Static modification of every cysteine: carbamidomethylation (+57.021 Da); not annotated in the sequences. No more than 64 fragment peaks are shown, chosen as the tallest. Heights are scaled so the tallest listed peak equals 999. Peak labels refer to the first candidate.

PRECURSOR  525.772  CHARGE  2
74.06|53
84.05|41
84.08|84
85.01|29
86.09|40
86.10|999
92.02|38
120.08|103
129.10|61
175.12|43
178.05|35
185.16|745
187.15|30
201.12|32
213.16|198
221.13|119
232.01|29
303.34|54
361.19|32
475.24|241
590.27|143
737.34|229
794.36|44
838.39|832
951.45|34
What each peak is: 86.10: imm(L/I), 838.39: y6, 185.16: a2, 475.24: y3, 737.34: y5, 213.16: b2, 590.27: y4, 120.08: imm(F), 74.06: imm(T), 175.12: y1, 361.19: y2
What it could be:
1. VITFDNWR, probability 99%
Matched intensity: 84%
Source protein: Gamma-butyrobetaine dioxygenase (BBOX1, O75936)
Neutral mass: 1049.529 Da
Cleavage: one end was not made by the enzyme

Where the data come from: Material from Homo sapiens was analysed. Recorded for this sample: material: cell-derived xenograft tumor; extract: HA-agarose immunoprecipitate, tryptic digest. Peptides were generated by digestion with trypsin. The measurements used Q Exactive HF as the mass spectrometer and HCD for fragmentation.